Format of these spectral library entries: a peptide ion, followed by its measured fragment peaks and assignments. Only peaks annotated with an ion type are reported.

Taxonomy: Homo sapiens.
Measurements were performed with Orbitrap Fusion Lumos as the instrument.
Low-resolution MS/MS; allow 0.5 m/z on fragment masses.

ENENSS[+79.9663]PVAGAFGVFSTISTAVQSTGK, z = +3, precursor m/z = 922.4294
120.1 514 F immonium
129.1 166 y1-H2O
187.1 169 y2-NH3 or b3 2+
204.1 327 y2
226.1 123 b2-H2O
244.2 115 b2
305.3 129 y3
392.2 319 y4
469.2 157 b4-H2O or b8 2+
520.2 257 y5
574.2 129 b5
619.5 327 y6
670.7 149 b13 2+
671.6 164 b14-H3PO4 2+
690.4 167 y7
791.4 260 y8
792.4 125 y8 M+1
837.4 113 b16 2+
878.5 999 y9
937.5 133 b8
991.4 380 y10
992.5 181 y10 M+1
1038.7 127 b20 2+
1092.6 255 y11
1136.5 180 b11
1179.7 281 y12
1326.8 192 y13
Estimated confidence: fairly high
Next best: ENENS[+79.9663]SPVAGAFGVFSTISTAVQSTGK [very low]

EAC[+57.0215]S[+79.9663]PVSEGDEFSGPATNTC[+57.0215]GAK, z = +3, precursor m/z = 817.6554
120.1 801 F immonium
129.1 444 y1-H2O
173.1 320 a2
201.2 271 b2
460.4 999 y9 2+
489.0 539 y10 2+
518.3 264 y5-H2O
536.3 223 y5
626.3 246 b6-H3PO4
650.4 359 y6
670.7 265 y13 2+
713.3 257 b7-H3PO4
724.4 222 b6
751.5 809 y7
752.4 365 y7 M+1
822.5 419 y8
842.4 260 b8-H3PO4
919.5 952 y9
920.5 492 y9 M+1
976.5 644 y10
977.5 321 y10 M+1
1063.5 616 y11
1064.5 306 y11 M+1
Estimated confidence: fairly high
Next best: EAC[+57.0215]SPVS[+79.9663]EGDEFSGPATNTC[+57.0215]GAK [very low]